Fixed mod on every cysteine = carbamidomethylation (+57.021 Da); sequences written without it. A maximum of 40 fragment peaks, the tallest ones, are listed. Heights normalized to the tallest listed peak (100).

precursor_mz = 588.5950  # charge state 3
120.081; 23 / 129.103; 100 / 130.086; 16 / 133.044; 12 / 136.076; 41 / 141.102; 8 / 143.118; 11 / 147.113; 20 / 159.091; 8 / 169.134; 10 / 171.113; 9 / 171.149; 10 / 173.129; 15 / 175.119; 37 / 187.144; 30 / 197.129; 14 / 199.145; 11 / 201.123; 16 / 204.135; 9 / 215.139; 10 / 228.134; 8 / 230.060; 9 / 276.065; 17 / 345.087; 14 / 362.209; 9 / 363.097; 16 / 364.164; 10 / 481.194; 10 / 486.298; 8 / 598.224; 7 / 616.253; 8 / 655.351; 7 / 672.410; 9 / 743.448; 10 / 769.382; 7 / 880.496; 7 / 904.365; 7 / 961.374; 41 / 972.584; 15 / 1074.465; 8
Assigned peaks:
129.103 y1-18
130.086 y1-17
133.044 a1
147.113 y1
204.135 y2
228.134 int(LGG)
276.065 b2
345.087 b3-18
363.097 b3
364.164 y3
481.194 y10(2+)
616.253 y5
904.365 y9
961.374 y10
1074.465 y11
Peptide matches:
* CDSLITLGGGSSHDCGK, 99%
Mods: only the fixed ones
Chemical formula: C69H114N22O28S2
Calculated mass: 1762.7614 Da
Precursor mass error: +1.0 ppm
Share of listed intensity explained: 47%
Cleavages seen: 9 of 16
Measured neutral mass: 1762.763 Da

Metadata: Recorded for this sample: organism: Clostridium kluyveri-dominated enrichment culture; material: cell pellet; medium: mineral medium. The protein sample was treated with trypsin for digestion. Acquired on Q Exactive with HCD.